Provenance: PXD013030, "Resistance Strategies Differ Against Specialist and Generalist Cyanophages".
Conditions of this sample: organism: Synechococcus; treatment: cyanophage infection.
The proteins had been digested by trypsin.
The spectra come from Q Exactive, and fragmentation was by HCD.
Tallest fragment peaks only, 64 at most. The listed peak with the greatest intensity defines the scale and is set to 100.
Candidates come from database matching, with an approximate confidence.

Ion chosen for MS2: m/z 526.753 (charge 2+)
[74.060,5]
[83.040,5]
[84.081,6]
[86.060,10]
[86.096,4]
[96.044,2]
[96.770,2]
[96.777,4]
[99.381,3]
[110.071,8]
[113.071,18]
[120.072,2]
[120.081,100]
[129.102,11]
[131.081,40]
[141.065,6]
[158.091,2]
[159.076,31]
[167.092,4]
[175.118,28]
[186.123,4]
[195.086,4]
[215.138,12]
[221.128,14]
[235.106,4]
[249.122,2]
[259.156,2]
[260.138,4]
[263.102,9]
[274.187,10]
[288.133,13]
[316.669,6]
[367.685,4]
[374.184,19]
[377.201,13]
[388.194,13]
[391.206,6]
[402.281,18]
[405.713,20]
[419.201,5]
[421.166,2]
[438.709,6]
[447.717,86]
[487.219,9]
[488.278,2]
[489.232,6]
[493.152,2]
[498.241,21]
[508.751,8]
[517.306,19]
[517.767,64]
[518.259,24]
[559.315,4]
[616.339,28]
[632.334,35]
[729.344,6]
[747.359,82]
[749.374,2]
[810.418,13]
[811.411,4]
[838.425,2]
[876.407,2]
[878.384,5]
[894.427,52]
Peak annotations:
175.118 y(1) +R
274.187 y(2) +V
402.281 y(3) +K
517.306 y(4) +D
259.156 y(4)^2+
632.334 y(5) +D
316.669 y(5)^2+
747.359 y(6) +D
374.184 y(6)^2+
894.427 y(7) +F
447.717 y(7)^2+
498.241 y(8)^2+ +T
159.076 b(2) +GT
421.166 b(4) +FD
878.384 b(8)
158.091 y(1)-NH3
729.344 y(6)-H2O
438.709 y(7)-H2O^2+
489.232 y(8)-H2O^2+
141.065 b(2)-H2O
288.133 b(3)-H2O
131.081 a(2)
221.128 int. TF-CO
235.106 int. FD-CO
249.122 int. TF
263.102 int. FD
493.152 int. FDDD
74.060 Imm-T
84.081 Imm-K-NH3
120.081 Imm-F
Best candidate: GTFDDDKVR
Certainty: 99%
Modified residues: none; Elemental formula: C44H69N13O17; Bonds covered: 8 of 8; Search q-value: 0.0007; Measured neutral mass: 1051.491 Da; Cleavage: one end was not made by the enzyme; Order not fixed by the main ion series: none